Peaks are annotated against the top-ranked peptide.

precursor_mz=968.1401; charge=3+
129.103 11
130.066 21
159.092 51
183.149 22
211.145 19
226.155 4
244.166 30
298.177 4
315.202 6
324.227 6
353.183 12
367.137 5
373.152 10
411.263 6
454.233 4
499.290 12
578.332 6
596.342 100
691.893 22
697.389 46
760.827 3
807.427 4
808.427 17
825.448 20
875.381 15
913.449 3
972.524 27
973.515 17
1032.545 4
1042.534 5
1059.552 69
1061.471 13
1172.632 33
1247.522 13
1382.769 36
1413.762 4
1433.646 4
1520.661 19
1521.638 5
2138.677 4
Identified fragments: 596.342 y6 | 1059.552 y10 | 159.092 imm(W) | 697.389 y7 | 1382.769 y13 | 1172.632 y11 | 244.166 y2 | 972.524 y9 | 183.149 PI-CO internal | 691.893 y13++ | 825.448 y8 | 211.145 PI internal | 1520.661 b12 | 808.427 y8-NH3 | 875.381 b7 | 1247.522 b10 | 1061.471 b8 | 499.290 y5 | 353.183 PPSA internal | 129.103 y1-H2O | 373.152 WGE internal | 315.202 y3 | 578.332 y6-H2O | 411.263 SPIL internal | 324.227 PIL internal | 1042.534 y10-NH3 | 298.177 y3-NH3 | 807.427 y8-H2O | 226.155 y2-H2O | 760.827 b12++
Interpretation: MEKEEDLWGEWSPILSFQTPPSAPK
Reliability: 99%
Modified residues: none
Calculated monoisotopic mass: 2901.3895 Da
Intensity explained: 90%
Bonds covered: 13 of 24
Protein match: Interleukin-27 receptor subunit alpha (IL27RA, Q6UWB1)
Residues: 210-234
Species: Homo sapiens

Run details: Species sampled: Homo sapiens. The proteins had been digested by trypsin. Ion dissociation was performed by HCD.